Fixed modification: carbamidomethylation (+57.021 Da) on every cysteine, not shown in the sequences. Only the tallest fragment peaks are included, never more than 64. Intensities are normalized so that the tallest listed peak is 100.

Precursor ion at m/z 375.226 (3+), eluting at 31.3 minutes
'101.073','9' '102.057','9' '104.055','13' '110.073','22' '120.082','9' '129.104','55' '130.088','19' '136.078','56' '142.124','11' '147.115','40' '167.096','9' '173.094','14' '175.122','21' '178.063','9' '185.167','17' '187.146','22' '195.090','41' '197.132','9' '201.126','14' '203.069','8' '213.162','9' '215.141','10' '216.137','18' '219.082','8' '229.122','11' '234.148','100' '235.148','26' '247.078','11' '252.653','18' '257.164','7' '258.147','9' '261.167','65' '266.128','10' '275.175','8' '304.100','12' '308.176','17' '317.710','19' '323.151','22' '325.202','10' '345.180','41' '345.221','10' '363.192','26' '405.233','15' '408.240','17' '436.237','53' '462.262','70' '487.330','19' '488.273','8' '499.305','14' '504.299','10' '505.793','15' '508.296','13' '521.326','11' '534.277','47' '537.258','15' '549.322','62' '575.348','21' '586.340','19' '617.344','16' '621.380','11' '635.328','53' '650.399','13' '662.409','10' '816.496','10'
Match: LGHQIIVESK
How sure: firm, 99%
Modifications: none
Calculated mass: 1122.6397 Da
Matched intensity: 47%
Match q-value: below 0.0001
Protein: histidine kinase (CKN69_08245, A0A2R7ZZ88)
Measured neutral mass: 1122.656 Da
Peak labels: 147.115 = y1 +K, 234.148 = y2 +S, 363.192 = y3 +E, 462.262 = y4 +V, 575.348 = y5 +I, 816.496 = y7 +QI, 505.793 = y9^2 +GH, 308.176 = b3 +LGH, 436.237 = b4 +Q, 549.322 = b5 +I, 662.409 = b6 +I, 129.104 = y1-H2O, 130.088 = y1-NH3, 216.137 = y2-H2O, 345.180 = y3-H2O, 173.094 = y3-H2O^2, 408.240 = a4, 521.326 = a5, 323.151 = internal-GHQ, 101.073 = imm(Q), 102.057 = imm(E), 110.073 = imm(H)

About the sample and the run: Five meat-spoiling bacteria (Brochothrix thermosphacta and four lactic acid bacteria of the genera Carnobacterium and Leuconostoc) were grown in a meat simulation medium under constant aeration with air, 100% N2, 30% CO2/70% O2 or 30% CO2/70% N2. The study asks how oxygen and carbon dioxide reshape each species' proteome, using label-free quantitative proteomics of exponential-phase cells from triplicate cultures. Conditions of this sample: material: bacterial cells; medium: meat simulation medium; time: exponential growth phase. Digest: trypsin. The fragmentation method was HCD, and the measurements were made on Q Exactive HF-X.